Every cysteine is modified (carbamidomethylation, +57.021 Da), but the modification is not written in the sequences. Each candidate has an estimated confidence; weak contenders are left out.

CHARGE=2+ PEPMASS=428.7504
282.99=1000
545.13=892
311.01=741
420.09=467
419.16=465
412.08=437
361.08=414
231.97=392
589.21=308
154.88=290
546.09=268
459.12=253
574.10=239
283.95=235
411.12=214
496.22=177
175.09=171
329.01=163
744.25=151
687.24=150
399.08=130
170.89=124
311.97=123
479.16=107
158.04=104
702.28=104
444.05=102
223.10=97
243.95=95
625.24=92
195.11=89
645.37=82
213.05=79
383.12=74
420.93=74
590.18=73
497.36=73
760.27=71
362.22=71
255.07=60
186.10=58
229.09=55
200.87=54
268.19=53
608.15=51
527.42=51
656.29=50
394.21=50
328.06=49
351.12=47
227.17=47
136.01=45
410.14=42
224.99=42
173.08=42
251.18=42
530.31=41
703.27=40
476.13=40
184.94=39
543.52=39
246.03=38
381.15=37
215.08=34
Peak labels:
y1	175.09
y2	231.97
y3	361.08
y4	476.13
y5	589.21
y6	702.28
b1	154.88
b2	268.19
b3	381.15
b4	496.22
b5	625.24
y1-NH3	158.04
y2-NH3	215.08
y4-NH3	459.12
b2-NH3	251.18
b4-NH3	479.16
b5-NH3	608.15
parent-H2O(2+)	420.09
y3 iso1	362.22
b4 iso1	497.36
y5 iso1	590.18
y6 iso1	703.27
Peptide candidates:
1. (+26.02)-KLLDEGR | fairly confident, 85%
Theoretical neutral mass: 855.4814 Da
Intensity explained: 33%
Bond coverage: 6 of 6
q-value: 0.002
Taxon: Escherichia coli

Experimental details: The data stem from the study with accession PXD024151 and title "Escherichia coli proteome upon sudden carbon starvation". Sample: Escherichia coli. Conditions of this sample: material: cells. Digestion of the proteins employed trypsin. For these measurements the instrument was LTQ Orbitrap Elite and fragmentation was done by CID. Fragment tolerance: 0.5 m/z.